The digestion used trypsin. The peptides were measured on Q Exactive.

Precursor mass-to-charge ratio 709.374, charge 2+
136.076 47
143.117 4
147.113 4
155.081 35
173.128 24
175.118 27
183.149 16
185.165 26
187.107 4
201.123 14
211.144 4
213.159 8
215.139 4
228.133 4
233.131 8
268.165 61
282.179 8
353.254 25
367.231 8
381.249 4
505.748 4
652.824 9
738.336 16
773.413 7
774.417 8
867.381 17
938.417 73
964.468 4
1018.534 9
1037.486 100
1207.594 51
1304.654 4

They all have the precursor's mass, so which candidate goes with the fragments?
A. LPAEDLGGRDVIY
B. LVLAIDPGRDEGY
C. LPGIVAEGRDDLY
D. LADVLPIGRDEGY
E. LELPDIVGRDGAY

Answer: C
Matched b and y ions: 5 for A, 3 for B, 10 for C, 2 for D and 2 for E.

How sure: 99%
Marked peaks: {"imm. Y": 136.076, "internal PG": 155.081, "a2": 183.149, "internal IV-CO": 185.165, "b2": 211.144, "internal IV": 213.159, "b3": 268.165, "a4": 353.254, "internal PGIV": 367.231, "b4": 381.249, "y12^2+": 652.824, "y6": 738.336, "y7": 867.381, "y8": 938.417, "y9": 1037.486, "y11": 1207.594, "y12": 1304.654}